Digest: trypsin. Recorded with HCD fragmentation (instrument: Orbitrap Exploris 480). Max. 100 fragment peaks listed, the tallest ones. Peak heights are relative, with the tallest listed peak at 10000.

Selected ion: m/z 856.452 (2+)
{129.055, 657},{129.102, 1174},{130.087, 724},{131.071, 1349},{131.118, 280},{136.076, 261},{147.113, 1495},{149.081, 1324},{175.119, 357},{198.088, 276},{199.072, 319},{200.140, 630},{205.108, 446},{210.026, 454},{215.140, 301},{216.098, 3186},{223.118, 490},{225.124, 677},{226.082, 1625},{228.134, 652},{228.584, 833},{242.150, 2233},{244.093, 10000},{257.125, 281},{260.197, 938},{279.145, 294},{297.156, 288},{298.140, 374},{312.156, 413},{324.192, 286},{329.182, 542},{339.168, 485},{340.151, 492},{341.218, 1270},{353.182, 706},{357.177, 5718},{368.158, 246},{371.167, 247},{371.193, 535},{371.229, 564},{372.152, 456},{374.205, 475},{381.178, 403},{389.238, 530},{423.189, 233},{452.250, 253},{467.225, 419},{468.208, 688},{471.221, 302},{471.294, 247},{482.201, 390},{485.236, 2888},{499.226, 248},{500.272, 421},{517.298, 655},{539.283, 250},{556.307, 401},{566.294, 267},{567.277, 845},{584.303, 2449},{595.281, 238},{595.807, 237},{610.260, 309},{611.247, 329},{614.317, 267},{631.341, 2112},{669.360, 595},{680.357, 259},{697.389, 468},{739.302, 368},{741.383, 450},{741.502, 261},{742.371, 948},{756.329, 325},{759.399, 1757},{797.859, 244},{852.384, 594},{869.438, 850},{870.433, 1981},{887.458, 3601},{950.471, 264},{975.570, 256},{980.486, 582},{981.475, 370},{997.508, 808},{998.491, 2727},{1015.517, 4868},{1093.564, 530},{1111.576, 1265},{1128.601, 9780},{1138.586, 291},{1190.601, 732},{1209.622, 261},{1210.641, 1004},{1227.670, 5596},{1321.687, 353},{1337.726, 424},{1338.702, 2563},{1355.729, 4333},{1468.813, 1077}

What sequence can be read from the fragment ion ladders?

Precursor m/z = 856.452, charge = 2+, neutral mass = 1710.889 Da.

In the y series, reading runs from the C-terminus and begins at water plus a proton (19.018):
y1 147.113: +128.095 = K
y2 260.197: +113.084 = L/I
y3 389.238: +129.041 = E
y4 517.298: +128.060 = Q
y5 631.341: +114.043 = N
y6 759.399: +128.058 = Q
y7 887.458: +128.059 = Q
y8 1015.517: +128.059 = Q
y9 1128.601: +113.084 = L/I
y10 1227.670: +99.069 = V
y11 1355.729: +128.059 = Q
y12 1468.813: +113.084 = L/I
End of the y ladder to MH+: 243.08 = a mass that would fit D + Q, or E + N, or G + W

In the b series, reading runs from the N-terminus and begins at a proton (1.007):
b2 244.093: +243.086 = a mass that would fit D + Q, or E + N, or G + W
b3 357.177: +113.084 = L/I
b4 485.236: +128.059 = Q
b5 584.303: +99.067 = V
b6 697.389: +113.086 = L/I

Sequence with mass gaps: [243.086]LQVLQQQNQELK. L = Leu or Ile.

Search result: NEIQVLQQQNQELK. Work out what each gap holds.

243.086 Da is NE, whose residues add up to 243.086.
The whole peptide comes to 1710.890 Da, against 1710.889 measured.

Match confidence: 0.99
Fragment annotation: y1-H2O 129.102; y1-NH3 130.087; y1 147.113; int(QV-CO) 200.140; a2 216.098; b2-H2O 226.082; int(QV) 228.134; int(IQ) 242.150; b2 244.093; int(QQ) 257.125; y2 260.197; a3 329.182; b3-H2O 339.168; b3-NH3 340.151; int(IQV) 341.218; int(EIQ-H2O) 353.182; b3 357.177; int(QQN) 371.167; int(EIQ) 371.193; y3-H2O 371.229; int(NQE) 372.152; y3 389.238; b4-H2O 467.225; b4-NH3 468.208; b4 485.236; int(QQQN) 499.226; y4-NH3 500.272; y4 517.298; a5 556.307; b5-H2O 566.294; b5-NH3 567.277; b5 584.303; y5-NH3 614.317; y5 631.341; y11-H2O++ 669.360; b6-NH3 680.357; b6 697.389; y6-H2O 741.383; y6-NH3 742.371; y6 759.399; y7-NH3 870.433; y7 887.458; y8-H2O 997.508; y8-NH3 998.491; y8 1015.517; y9-NH3 1111.576; y9 1128.601; y10-NH3 1210.641; y10 1227.670; y11-H2O 1337.726; y11-NH3 1338.702; y11 1355.729; y12 1468.813